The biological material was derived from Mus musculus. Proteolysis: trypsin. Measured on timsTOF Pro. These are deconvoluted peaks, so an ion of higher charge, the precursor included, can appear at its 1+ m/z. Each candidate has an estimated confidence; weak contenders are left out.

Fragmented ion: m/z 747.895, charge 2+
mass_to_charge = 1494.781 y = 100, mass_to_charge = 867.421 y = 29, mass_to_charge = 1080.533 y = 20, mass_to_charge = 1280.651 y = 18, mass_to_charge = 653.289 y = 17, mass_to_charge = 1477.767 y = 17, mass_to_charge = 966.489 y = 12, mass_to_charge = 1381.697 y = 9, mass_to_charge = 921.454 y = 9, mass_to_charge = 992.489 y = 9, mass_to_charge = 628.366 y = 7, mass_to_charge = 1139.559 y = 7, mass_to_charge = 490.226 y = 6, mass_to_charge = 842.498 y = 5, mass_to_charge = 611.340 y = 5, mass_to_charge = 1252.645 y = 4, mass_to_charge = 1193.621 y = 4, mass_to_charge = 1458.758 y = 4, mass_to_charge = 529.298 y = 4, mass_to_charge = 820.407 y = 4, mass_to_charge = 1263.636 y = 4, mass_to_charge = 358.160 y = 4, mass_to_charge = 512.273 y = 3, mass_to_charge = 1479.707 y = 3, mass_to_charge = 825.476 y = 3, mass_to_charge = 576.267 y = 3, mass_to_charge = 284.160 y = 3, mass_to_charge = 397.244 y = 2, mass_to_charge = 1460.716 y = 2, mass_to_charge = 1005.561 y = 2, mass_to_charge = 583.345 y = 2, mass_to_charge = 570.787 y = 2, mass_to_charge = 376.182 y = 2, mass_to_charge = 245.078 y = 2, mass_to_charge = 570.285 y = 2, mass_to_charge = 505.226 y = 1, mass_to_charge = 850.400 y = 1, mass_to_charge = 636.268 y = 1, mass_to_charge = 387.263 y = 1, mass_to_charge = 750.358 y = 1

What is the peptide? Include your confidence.
#1 LTSLNVK[hydroxyisobutyryl]YNNDK - 90%

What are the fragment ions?
284.160 -> b3-H2O | 376.182 -> y3 | 397.244 -> b4-H2O | 490.226 -> y4 | 512.273 -> b5-NH3 | 529.298 -> b5 | 611.340 -> b6-NH3 | 628.366 -> b6 | 636.268 -> y5-NH3 | 653.289 -> y5 | 825.476 -> b7-NH3 | 842.498 -> b7 | 850.400 -> y6-NH3 | 867.421 -> y6 | 966.489 -> y7 | 1005.561 -> b8 | 1080.533 -> y8 | 1193.621 -> y9 | 1280.651 -> y10 | 1381.697 -> y11 | 1494.781 -> parent

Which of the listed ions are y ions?
y3, y4, y5, y6, y7, y8, y9, y10 and y11.

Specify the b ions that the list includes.
b5, b6, b7 and b8.

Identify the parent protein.
Polypyrimidine tract-binding protein 3 (Ptbp3, Q8BHD7), residues 229 to 240 (shared; other genes: 1).

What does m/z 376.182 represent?
Identity of m/z 376.182: y3 - the last 3 residues (NDK), charge 1+.